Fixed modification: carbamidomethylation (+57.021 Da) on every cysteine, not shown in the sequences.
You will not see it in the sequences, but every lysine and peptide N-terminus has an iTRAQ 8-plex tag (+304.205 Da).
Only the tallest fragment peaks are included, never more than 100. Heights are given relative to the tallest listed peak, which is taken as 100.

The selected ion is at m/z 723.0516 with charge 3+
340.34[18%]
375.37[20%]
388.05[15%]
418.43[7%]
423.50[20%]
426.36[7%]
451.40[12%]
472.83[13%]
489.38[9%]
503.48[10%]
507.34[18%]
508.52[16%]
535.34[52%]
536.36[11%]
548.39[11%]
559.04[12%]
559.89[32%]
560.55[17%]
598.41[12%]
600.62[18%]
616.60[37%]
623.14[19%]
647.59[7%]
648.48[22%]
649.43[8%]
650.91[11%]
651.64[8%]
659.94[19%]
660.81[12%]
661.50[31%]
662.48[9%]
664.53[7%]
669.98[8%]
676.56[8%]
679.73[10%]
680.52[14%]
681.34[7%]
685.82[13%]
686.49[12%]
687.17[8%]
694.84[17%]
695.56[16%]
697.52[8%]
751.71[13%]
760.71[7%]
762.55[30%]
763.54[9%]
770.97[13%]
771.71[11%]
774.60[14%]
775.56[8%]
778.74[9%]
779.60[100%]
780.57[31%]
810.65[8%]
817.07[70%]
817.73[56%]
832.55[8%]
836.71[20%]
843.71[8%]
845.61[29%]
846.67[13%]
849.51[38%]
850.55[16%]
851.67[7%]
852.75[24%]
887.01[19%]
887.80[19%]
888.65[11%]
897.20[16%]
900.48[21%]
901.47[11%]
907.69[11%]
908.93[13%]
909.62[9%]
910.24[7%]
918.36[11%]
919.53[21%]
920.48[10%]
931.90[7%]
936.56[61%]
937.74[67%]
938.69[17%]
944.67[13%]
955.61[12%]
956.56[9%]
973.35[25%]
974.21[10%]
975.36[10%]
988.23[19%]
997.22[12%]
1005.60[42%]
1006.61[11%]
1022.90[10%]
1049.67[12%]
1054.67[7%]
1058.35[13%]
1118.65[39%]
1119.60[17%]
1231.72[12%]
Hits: {"IDM[+15.9949]VPELLSSNLCSLR": "99%"}
Modified residues: oxidation on M3
Molecular formula: C85[13C]7H159N24[15N]O30S2
Calculated mass: 2166.1331 Da
Intensity explained: 42%
Measured neutral mass: 2166.133 Da
Ion assignments: 375.37 is y3 | 418.43 is b1 | 535.34 is y4 | 536.36 is y4+i | 559.89 is b7(2+) | 616.60 is b8(2+) | 648.48 is y5 | 649.43 is y5+i | 659.94 is b9(2+) | 680.52 is b3 | 681.34 is b3+i | 760.71 is b11(2+) | 762.55 is y6 | 763.54 is y6+i | 779.60 is b4 | 780.57 is b4+i | 817.07 is b12(2+) | 849.51 is y7 | 850.55 is y7+i | 897.20 is b13(2+) | 936.56 is y8 | 997.22 is b15(2+) | 1005.60 is b6 | 1006.61 is b6+i | 1049.67 is y9 | 1118.65 is b7 | 1119.60 is b7+i | 1231.72 is b8

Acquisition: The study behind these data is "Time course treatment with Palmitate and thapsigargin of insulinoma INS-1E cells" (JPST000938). In terms of species, the sample is from Rattus rattus. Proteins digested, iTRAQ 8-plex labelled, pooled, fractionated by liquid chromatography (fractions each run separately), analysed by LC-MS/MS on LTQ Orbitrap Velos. The sample: material: INS-1E insulinoma cells; strain: INS-1E. Digested with trypsin. These are CID spectra acquired on LTQ Orbitrap Velos. Fragment m/z values are accurate only to about 0.5.